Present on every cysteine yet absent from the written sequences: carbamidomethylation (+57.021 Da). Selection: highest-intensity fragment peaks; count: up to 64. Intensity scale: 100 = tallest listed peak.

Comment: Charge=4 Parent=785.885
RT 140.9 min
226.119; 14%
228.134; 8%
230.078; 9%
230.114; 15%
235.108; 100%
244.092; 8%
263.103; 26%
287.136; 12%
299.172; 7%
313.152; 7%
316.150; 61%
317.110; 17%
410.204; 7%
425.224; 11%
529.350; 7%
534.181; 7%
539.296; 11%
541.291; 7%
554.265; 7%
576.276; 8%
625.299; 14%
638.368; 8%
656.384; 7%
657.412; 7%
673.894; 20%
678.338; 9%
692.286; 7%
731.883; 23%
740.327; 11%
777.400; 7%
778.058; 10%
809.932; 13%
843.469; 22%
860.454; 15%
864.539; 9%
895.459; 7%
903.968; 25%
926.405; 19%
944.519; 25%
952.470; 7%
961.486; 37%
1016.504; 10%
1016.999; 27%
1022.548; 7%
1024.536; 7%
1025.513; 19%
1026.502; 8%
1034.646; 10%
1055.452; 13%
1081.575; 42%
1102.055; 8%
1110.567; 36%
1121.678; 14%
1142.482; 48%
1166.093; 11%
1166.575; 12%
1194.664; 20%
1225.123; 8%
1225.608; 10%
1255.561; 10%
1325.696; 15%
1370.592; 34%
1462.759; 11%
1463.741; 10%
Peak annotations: 529.35: y4 | 657.41: y5 | 843.47: y7 | 944.52: y8 | 1081.58: y9 | 541.29: y9(2+) | 1194.66: y10 | 1325.70: y11 | 1462.76: y12 | 731.88: y12(2+) | 809.93: y14(2+) | 860.45: y15(2+) | 903.97: y16(2+) | 961.49: y17(2+) | 1025.51: y18(2+) | 1110.57: y20(2+) | 1225.12: y22(2+) | 263.10: b2 | 692.29: b6 | 895.46: y16-NH3(2+) | 952.47: y17-H2O(2+) | 1016.50: y18-H2O(2+) | 1017.00: y18-NH3(2+) | 1102.06: y20-NH3(2+) | 1166.09: y21-NH3(2+) | 235.11: a2 | 228.13: int NL | 230.08: int DN | 230.11: int TQ | 244.09: int QD | 287.14: int TQG | 299.17: int QGL | 317.11: int SDN
Assignment: DFSDNLTQGLQDSTGVHMIHTGEQLLQR - 0.99
Formula: C132H210N40O47S
Calculated monoisotopic mass: 3139.4993 Da
Cleavages seen: 16 of 27
Protein match: AO13 ankyrin (unc-44, Q17343)
Protein positions: 860-887
Order not fixed by the main ion series: D1-F2, S3-L6, T7-Q8, G9-L10, G15-V16, G22-E23, L25-R28

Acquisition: Species in the dataset: Caenorhabditis elegans and Homo sapiens. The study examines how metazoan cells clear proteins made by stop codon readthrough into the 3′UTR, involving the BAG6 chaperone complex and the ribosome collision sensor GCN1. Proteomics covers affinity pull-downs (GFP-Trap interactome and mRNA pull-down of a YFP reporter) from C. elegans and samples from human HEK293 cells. Digestion was done with trypsin. The spectra come from Q Exactive HF, and fragmentation was by HCD.